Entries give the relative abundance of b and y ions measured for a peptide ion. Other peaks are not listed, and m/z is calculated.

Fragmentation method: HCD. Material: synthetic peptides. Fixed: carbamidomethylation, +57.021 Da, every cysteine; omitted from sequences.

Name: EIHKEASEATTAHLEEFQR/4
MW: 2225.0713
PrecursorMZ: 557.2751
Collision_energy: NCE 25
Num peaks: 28
175.119 8 y(1)
243.134 12 b(2)
354.687 5 b(6)^2
380.193 12 b(3)
411.207 8 y(10)^3
411.211 8 y(6)^2
450.246 11 y(3)
462.725 14 b(8)^2
469.228 14 b(13)^3
479.741 13 y(7)^2
498.243 14 b(9)^2
515.259 13 y(8)^2
548.767 84 b(10)^2
549.937 9 b(15)^3
565.783 22 y(9)^2
579.289 17 y(4)
599.291 7 b(11)^2
616.302 88 y(16)^3
616.307 88 y(10)^2
651.826 63 y(11)^2
661.989 100 y(17)^3
703.339 9 b(13)^2
708.331 31 y(5)
716.347 33 y(12)^2
759.863 15 y(13)^2
759.881 15 b(14)^2
795.381 8 y(14)^2
821.415 22 y(6)

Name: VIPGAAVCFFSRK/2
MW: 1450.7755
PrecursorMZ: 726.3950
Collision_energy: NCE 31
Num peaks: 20
147.113 1 y(1)
213.160 4 b(2)
303.214 1 y(2)
390.246 1 y(3)
438.271 1 b(5)
472.245 1 y(7)^2
507.763 1 y(8)^2
509.308 1 b(6)
537.314 2 y(4)
543.282 2 y(9)^2
571.792 3 y(10)^2
620.319 100 y(11)^2
676.861 2 y(12)^2
684.383 3 y(5)
844.413 10 y(6)
943.482 5 y(7)
1014.519 4 y(8)
1085.556 2 y(9)
1142.578 4 y(10)
1239.630 15 y(11)

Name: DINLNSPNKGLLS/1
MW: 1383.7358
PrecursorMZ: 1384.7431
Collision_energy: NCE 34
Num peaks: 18
229.118 9 b(2)
343.161 48 b(3)
456.245 17 b(4)
517.334 39 y(5)
570.288 8 b(5)
631.377 6 y(6)
657.320 22 b(6)
728.430 100 y(7)
815.462 32 y(8)
868.416 3 b(8)
929.505 15 y(9)
996.511 3 b(9)
1042.589 8 y(10)
1053.532 22 b(10)
1156.632 11 y(11)
1166.616 25 b(11)
1269.716 5 y(12)
1279.700 15 b(12)

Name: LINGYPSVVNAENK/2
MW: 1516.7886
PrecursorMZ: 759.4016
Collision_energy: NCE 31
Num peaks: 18
147.113 1 y(1)
227.175 11 b(2)
261.156 4 y(2)
341.218 4 b(3)
390.198 1 y(3)
398.240 8 b(4)
461.235 6 y(4)
479.254 7 y(9)^2
560.785 1 y(10)^2
561.303 3 b(5)
575.278 13 y(5)
674.347 10 y(6)
773.415 3 y(7)
860.447 6 y(8)
957.500 100 y(9)
1120.563 4 y(10)
1177.585 7 y(11)
1291.628 12 y(12)

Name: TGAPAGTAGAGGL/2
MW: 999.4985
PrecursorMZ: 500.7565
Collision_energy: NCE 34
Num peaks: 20
132.102 100 y(1)
159.076 64 b(2)
189.123 72 y(2)
230.114 26 b(3)
246.145 37 y(3)
317.182 79 y(4)
327.166 20 b(4)
374.203 10 y(5)
398.203 36 b(5)
445.241 19 y(6)
455.225 15 b(6)
546.288 2 y(7)
556.273 8 b(7)
603.310 5 y(8)
627.310 5 b(8)
684.331 13 b(9)
755.368 3 b(10)
771.400 12 y(10)
812.390 4 b(11)
869.411 3 b(12)

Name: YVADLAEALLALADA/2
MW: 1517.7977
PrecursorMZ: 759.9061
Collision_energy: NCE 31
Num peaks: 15
205.082 57 y(2)
263.139 41 b(2)
276.119 27 y(3)
334.176 5 b(3)
389.203 13 y(4)
449.203 6 b(4)
460.240 6 y(5)
562.287 13 b(5)
573.324 5 y(6)
633.324 10 b(6)
762.367 13 b(7)
833.404 42 b(8)
946.488 100 b(9)
1059.572 35 b(10)
1130.609 31 b(11)

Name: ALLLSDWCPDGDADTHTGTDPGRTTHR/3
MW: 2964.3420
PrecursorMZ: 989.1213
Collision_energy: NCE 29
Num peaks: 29
175.119 14 y(1)
185.128 33 b(2)
298.213 45 b(3)
312.178 2 y(2)
411.297 6 b(4)
412.728 33 y(7)^2
413.226 11 y(3)
498.329 2 b(5)
514.273 2 y(4)
549.276 2 y(10)^2
599.800 2 y(11)^2
613.356 3 b(6)
668.329 10 y(12)^2
718.853 27 y(13)^2
776.367 2 y(14)^2
811.885 23 y(15)^2
824.449 100 y(7)
884.386 2 b(16)^2
897.909 44 y(17)^2
955.423 5 y(18)^2
959.466 3 b(8)
1003.949 64 y(19)^2
1083.964 21 y(20)^2
1177.004 23 y(21)^2
1234.518 13 y(22)^2
1278.034 32 y(23)^2
1334.576 9 y(24)^2
1391.118 4 y(25)^2
1436.699 3 y(13)

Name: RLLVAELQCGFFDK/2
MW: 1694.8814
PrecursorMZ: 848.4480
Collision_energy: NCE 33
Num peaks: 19
147.113 86 y(1)
262.140 100 y(2)
383.277 14 b(3)
409.208 92 y(3)
482.345 30 b(4)
553.382 28 b(5)
556.277 24 y(4)
613.298 35 y(5)
682.425 88 b(6)
773.329 37 y(6)
795.509 70 b(7)
923.567 77 b(8)
1083.598 23 b(9)
1140.619 71 b(10)
1143.514 17 y(9)
1214.551 22 y(10)
1287.688 71 b(11)
1434.756 30 b(12)
1549.783 63 b(13)

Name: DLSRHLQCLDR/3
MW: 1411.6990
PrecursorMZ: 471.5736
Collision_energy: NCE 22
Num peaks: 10
175.119 7 y(1)
229.118 4 b(2)
361.701 2 b(6)^2
425.730 6 b(7)^2
472.251 100 b(4)
563.261 7 y(4)
592.801 15 y(9)^2
609.310 8 b(5)
619.801 7 b(10)^2
691.319 3 y(5)

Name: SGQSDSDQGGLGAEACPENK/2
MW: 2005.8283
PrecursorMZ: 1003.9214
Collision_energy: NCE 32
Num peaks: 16
145.061 7 b(2)
147.113 4 y(1)
261.156 31 y(2)
273.119 16 b(3)
360.151 9 b(4)
475.178 9 b(5)
487.251 100 y(4)
562.210 4 b(6)
647.282 22 y(5)
677.237 4 b(7)
718.319 18 y(6)
847.361 13 y(7)
918.399 6 y(8)
975.420 34 y(9)
1145.526 5 y(11)
1202.547 13 y(12)

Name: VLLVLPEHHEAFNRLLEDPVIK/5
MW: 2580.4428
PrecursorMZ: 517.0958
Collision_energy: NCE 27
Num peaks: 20
147.113 6 y(1)
213.160 38 b(2)
228.663 3 y(4)^2
260.197 5 y(2)
326.244 22 b(3)
425.312 7 b(4)
456.318 23 y(4)
560.974 3 y(14)^3
606.660 8 y(15)^3
649.674 3 y(16)^3
672.388 3 y(11)^2
682.025 100 y(17)^3
707.906 3 y(12)^2
719.720 59 y(18)^3
752.743 25 y(19)^3
772.428 4 y(13)^2
790.437 5 y(20)^3
840.957 6 y(14)^2
909.487 3 y(15)^2
1022.534 5 y(17)^2